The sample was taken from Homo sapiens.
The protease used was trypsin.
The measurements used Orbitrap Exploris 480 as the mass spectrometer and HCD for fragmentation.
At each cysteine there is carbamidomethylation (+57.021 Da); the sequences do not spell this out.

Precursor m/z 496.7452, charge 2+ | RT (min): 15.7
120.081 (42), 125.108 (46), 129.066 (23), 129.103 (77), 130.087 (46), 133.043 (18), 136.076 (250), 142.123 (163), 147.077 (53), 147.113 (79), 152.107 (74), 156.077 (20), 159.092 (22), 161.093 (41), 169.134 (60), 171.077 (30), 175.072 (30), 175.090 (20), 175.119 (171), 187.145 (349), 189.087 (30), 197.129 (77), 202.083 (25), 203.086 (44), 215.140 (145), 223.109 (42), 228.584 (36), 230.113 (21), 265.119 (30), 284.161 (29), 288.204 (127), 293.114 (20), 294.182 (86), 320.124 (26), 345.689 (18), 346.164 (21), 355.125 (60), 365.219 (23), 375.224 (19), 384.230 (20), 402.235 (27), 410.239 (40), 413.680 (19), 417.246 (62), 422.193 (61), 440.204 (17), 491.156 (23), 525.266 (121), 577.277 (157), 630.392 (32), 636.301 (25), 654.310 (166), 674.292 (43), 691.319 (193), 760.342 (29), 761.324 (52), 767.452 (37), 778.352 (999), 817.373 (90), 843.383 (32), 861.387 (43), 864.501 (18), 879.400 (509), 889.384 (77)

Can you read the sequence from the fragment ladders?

A neutral mass of 991.476 Da follows from the precursor at m/z 496.7452 with charge 2+.

From a start of water plus a proton (19.018), the y ions read from the C-terminal end:
y1 175.119: +156.101 = R
y2 288.204: +113.085 = L/I
y3 417.246: +129.042 = E
y4 577.277: +160.031 = C(+57.02)
y5 691.319: +114.042 = N
y6 778.352: +87.033 = S
y7 879.400: +101.048 = T
From the final y ion to the full peptide (MH+): 113.08 = L/I

The match is LTSNCEIR (calculated mass 991.476 Da). The masses do not tell L from I, so that choice is not read from the ladders.

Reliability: almost certain
Peak labels:
| m/z | ion |
|---|---|
| 175.119 | y1 |
| 288.204 | y2 |
| 417.246 | y3 |
| 577.277 | y4 |
| 691.319 | y5 |
| 346.164 | y5++ |
| 778.352 | y6 |
| 879.400 | y7 |
| 440.204 | y7++ |
| 215.140 | b2 |
| 674.292 | y5-NH3 |
| 760.342 | y6-H2O |
| 761.324 | y6-NH3 |
| 861.387 | y7-H2O |
| 197.129 | b2-H2O |
| 284.161 | b3-H2O |
| 187.145 | a2 |
| 161.093 | TS-CO internal |
| 171.077 | TS-H2O internal |
| 189.087 | TS internal |
| 202.083 | SN internal |
| 491.156 | SNCE internal |
| 133.043 | immonium C(cam) |